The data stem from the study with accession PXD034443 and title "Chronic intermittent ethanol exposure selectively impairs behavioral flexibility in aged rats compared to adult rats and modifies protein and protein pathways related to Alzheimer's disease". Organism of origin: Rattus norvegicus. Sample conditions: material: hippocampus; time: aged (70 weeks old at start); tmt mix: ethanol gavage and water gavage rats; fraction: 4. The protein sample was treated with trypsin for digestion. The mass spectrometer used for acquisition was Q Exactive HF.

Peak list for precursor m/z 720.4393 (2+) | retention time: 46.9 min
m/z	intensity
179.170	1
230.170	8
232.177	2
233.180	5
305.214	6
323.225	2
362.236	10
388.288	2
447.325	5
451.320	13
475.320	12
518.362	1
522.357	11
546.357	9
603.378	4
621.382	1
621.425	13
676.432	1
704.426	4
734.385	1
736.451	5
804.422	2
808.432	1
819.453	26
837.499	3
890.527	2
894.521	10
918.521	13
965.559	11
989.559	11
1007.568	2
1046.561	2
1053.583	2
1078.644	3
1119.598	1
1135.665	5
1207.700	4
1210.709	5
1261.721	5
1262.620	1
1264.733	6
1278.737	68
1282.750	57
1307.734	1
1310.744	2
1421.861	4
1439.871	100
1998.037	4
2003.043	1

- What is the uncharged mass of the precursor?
  (m/z − 1.00728) × 2 = 1438.864 Da.

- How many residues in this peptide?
  Residues: 9.

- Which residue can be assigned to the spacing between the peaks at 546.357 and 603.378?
  Taking the difference yields 57.021, in agreement with glycine (G), residue mass 57.021.

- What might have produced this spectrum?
  [+304.2071]-GLAGEIGSK[+304.2071]
Certainty: 98%

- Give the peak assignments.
  tag ion (305.21); b1 (362.24); a2 (447.33); y1 (451.32); b2 (475.32); a3 (518.36); b3 (546.36); b4 (603.38); y5 (837.50); y6 (894.52); y7 (965.56); b8 (989.56); y8 (1078.64); precursor (1439.87)

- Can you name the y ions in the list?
  y1, y5, y6, y7 and y8.

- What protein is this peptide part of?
  Collagen alpha-2(VI) chain (Col6a2, A6JKC0), residues 462 to 470.

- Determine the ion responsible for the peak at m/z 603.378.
  The ion b4 accounts for m/z 603.378: the first 4 residues (GLAG), charge 1+.

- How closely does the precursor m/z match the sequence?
  The calculated m/z comes out at 720.4393, for an error of 0.0 ppm.